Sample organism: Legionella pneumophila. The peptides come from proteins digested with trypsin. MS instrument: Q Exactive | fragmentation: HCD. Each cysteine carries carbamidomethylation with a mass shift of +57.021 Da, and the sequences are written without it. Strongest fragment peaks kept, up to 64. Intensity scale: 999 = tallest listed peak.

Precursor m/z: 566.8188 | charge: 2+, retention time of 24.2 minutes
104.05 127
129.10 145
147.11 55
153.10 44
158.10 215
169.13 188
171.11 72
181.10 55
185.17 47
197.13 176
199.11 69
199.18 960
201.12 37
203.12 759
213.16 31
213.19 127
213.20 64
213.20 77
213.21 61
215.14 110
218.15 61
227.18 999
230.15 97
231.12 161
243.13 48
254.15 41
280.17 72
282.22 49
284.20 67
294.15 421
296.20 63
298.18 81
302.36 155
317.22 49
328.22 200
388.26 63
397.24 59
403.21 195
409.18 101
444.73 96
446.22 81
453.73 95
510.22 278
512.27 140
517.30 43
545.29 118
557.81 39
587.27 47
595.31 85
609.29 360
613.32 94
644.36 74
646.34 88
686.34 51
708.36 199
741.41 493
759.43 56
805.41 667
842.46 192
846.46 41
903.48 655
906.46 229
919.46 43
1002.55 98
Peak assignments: 147.11 y1 +K, 294.15 y2 +M(ox), 409.18 y3 +D, 510.22 y4 +T, 609.29 y5 +V, 708.36 y6 +V, 805.41 y7 +P, 403.21 y7++, 906.46 y8 +T, 453.73 y8++, 227.18 b2 +LL, 328.22 b3 +T, 129.10 y1-H2O, 230.15 y2-CH4SO, 446.22 y4-CH4SO, 545.29 y5-CH4SO, 644.36 y6-CH4SO, 741.41 y7-CH4SO, 842.46 y8-CH4SO, 444.73 y8-H2O++, 199.18 a2, 557.81 precursor-H2O++, 169.13 int PV-CO, 171.11 int TP-CO, 181.10 int TP-H2O, 197.13 int PV, 199.11 int TP, 201.12 int VT, 215.14 int LT, 280.17 int TPV-H2O, 296.20 int PVV, 298.18 int TPV, 397.24 int TPVV, 512.27 int PVVTD, 104.05 imm. M
Putative peptide: LLTPVVTDM(ox)K
Conf.: 0.99
Elemental formula: C50H89N11O16S
Monoisotopic mass: 1131.6209 Da
Precursor error: +1.9 ppm
Matched intensity: 68%
Bonds covered: 8 of 9
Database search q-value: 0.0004
Observed mass: 1131.623 Da
Cleavage: one end was not made by the enzyme
Order not shown by the fragments: none